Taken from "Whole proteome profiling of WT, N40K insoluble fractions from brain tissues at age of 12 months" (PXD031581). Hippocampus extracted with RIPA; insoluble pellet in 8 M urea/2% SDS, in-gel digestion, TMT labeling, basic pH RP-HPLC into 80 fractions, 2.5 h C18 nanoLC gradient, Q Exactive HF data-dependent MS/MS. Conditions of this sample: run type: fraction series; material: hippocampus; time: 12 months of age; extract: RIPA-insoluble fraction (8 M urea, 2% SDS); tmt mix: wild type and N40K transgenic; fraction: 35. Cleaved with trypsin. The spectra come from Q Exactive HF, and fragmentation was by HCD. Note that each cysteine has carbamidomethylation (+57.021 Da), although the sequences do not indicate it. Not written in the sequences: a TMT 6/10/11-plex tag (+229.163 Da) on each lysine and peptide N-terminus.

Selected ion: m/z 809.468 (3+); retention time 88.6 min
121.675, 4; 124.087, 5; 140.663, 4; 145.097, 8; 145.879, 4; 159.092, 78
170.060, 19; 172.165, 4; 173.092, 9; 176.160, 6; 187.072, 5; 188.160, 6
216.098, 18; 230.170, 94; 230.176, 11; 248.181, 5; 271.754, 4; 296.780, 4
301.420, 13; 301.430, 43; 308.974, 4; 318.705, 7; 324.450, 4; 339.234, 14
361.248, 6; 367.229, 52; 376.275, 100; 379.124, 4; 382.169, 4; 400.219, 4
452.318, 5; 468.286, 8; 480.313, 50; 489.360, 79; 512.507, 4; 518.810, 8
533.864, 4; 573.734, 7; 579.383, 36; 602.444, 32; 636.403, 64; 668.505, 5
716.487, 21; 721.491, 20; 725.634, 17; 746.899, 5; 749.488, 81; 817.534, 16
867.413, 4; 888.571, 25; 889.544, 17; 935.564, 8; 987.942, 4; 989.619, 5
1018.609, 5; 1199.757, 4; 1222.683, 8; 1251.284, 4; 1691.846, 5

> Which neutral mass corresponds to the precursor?
Result 2425.382 Da; calc: (m/z − 1.00728) × 3.

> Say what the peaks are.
{"376.275": "y1", "230.170": "whole tag", "749.488": "b5", "489.360": "y2", "159.092": "Imm-W", "636.403": "b4", "367.229": "b1", "480.313": "b2", "579.383": "b3", "602.444": "y3", "888.571": "y6", "716.487": "y4", "721.491": "a5", "216.098": "internal NT", "817.534": "y5", "339.234": "a1", "173.092": "internal TA", "518.810": "b7(2+)", "468.286": "b6(2+)", "145.097": "internal TA-CO", "1222.683": "b9", "935.564": "b6", "318.705": "b4(2+)", "989.619": "y7", "452.318": "a2", "1018.609": "b7-H2O", "187.072": "internal AD", "400.219": "internal ATNL"}

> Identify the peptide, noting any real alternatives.
  HLVGLWTADNTTATNLLK [99%]

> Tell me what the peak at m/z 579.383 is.
Identity of m/z 579.383: b3 - the first 3 residues (HLV), charge 1+.

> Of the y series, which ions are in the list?
y1, y2, y3, y4, y5, y6 and y7.

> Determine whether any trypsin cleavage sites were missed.
No site was missed.